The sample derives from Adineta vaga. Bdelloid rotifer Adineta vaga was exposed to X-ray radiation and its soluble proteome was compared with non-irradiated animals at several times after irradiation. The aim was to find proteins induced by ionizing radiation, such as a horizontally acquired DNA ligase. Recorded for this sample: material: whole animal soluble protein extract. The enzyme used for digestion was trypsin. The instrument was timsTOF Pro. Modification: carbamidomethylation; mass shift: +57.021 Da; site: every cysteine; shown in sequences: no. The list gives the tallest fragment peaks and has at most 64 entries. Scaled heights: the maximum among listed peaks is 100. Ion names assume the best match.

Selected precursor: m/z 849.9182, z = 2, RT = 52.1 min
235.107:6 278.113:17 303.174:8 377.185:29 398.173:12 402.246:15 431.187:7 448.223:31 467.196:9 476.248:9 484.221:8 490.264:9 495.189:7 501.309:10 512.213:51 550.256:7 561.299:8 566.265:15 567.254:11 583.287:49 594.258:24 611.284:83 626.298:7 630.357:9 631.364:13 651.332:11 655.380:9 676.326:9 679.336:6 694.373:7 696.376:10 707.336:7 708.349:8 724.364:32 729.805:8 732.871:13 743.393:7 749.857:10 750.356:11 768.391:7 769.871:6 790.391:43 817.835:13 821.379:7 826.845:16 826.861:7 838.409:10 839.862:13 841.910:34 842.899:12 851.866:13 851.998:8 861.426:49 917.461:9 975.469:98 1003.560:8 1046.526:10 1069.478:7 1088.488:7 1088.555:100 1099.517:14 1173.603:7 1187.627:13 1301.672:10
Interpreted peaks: 402.246 y3 +QVR; 501.309 y4 +V; 630.357 y5 +E; 790.391 y6 +C; 861.426 y7 +A; 975.469 y8 +N; 1088.555 y9 +I; 1187.627 y10 +V; 1301.672 y11 +N; 651.332 y11++; 732.871 y12++ +Y; 768.391 y13++ +A; 235.107 b2 +YA; 398.173 b3 +Y; 512.213 b4 +N; 611.284 b5 +V; 724.364 b6 +I; 838.409 b7 +N; 1069.478 b9 +AC; 495.189 b4-NH3; 594.258 b5-NH3; 707.336 b6-NH3; 821.379 b7-NH3; 484.221 a4; 583.287 a5; 696.376 a6; 278.113 internal YN; 377.185 internal YNV; 490.264 internal YNVI
Candidate peptides:
- YAYNVINACEVQVR (0.99)
Modifications: only the fixed ones
Elemental formula: C74H115N21O23S
Theoretical neutral mass: 1697.8195 Da
Intensity explained: 66%
Bonds covered: 11 of 13
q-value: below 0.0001